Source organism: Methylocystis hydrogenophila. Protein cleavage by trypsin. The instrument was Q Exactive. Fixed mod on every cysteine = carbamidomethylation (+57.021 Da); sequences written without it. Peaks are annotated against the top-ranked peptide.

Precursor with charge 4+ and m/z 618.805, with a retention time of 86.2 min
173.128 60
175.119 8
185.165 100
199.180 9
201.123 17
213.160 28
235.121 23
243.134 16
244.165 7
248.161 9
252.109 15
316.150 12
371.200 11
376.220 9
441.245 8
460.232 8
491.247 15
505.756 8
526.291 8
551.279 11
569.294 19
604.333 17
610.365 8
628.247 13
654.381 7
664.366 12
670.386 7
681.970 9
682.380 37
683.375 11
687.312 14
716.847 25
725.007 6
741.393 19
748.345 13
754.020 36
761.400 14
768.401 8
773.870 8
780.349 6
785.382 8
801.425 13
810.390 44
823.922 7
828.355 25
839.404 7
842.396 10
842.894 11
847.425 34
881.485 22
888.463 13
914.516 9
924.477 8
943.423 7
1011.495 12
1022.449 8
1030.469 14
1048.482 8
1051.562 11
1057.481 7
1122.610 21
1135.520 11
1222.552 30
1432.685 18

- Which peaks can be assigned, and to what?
  248.161 y2 +TK; 376.220 y3 +Q; 491.247 y4 +D; 604.333 y5 +L; 741.393 y6 +H; 371.200 y6^2; 888.463 y7 +F; 1048.482 y8 +C; 1135.520 y9 +S; 1222.552 y10 +S; 1432.685 y12 +PL; 716.847 y12^2; 773.870 y13^2 +N; 842.396 y14^2 +H; 1030.469 y17^2 +DFN; 687.312 y17^3; 725.007 y18^3 +I; 754.020 y19^3 +S; 213.160 b2 +LV; 569.294 b10^2; 185.165 a2; 173.128 int SI-28; 201.123 int SI; 252.109 int NH; 316.150 int SID; 842.894 y14^2 isotope

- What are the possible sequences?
  1. LVSIDFNHNPLSSCFHLDQTK (0.99)